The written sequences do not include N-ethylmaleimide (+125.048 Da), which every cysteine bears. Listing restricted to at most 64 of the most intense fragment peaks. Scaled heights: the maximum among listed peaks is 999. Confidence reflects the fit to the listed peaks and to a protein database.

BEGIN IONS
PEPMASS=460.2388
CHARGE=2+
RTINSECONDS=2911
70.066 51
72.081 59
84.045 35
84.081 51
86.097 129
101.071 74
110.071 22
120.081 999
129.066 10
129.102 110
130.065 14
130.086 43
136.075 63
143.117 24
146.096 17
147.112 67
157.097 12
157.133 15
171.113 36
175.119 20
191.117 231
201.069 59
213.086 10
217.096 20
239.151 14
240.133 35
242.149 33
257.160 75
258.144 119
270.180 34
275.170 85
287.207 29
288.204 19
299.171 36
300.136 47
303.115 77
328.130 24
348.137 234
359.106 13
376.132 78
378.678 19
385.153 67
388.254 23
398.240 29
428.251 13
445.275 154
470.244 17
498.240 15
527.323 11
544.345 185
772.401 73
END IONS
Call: FCVGLQK
Estimated probability: 99%
Modifications: only the fixed ones
Formula: C42H66N10O11S
Monoisotopic mass: 918.4633 Da
Error: -0.3 ppm
Intensity explained: 79%
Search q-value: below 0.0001
Protein: Creatine kinase M-type (Ckm, P00564)
Organism: Rattus norvegicus
Measured neutral mass: 918.463 Da
Fragment assignments: imm. V 72.081, imm. Q-NH3 84.045, imm. K-NH3 84.081, imm. L/I 86.097, imm. Q 101.071, imm. F 120.081, y1-H2O 129.102, y1-NH3 130.086, int(GL-CO) 143.117, y1 147.112, int(VG) 157.097, int(GL) 171.113, int(LQ) 242.149, y2-H2O 257.160, y2-NH3 258.144, int(VGL) 270.180, y2 275.170, int(GLQ) 299.171, int(CV-CO) 300.136, int(CV) 328.130, a2 348.137, b2 376.132, int(CVG) 385.153, y3 388.254, int(VGLQ) 398.240, y4-NH3 428.251, y4 445.275, int(CVGL) 498.240, y5 544.345, y6 772.401

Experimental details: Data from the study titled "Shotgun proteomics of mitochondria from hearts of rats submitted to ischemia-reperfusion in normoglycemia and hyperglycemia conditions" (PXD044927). Sample organism: Rattus norvegicus. Study of how hyperglycemia affects heart sensitivity to ischemia-reperfusion. Isolated rat hearts were perfused ex vivo with normoglycemic or hyperglycemic Krebs-Henseleit buffer and submitted to ischemia-reperfusion, and cardiac mitochondria were analysed by label-free shotgun proteomics. Sample details: material: cardiac mitochondria; treatment: ex vivo ischemia-reperfusion; medium: hyperglycemic Krebs-Henseleit buffer. Enzymatic digestion was performed using trypsin. Note that the instrument was Q Exactive HF.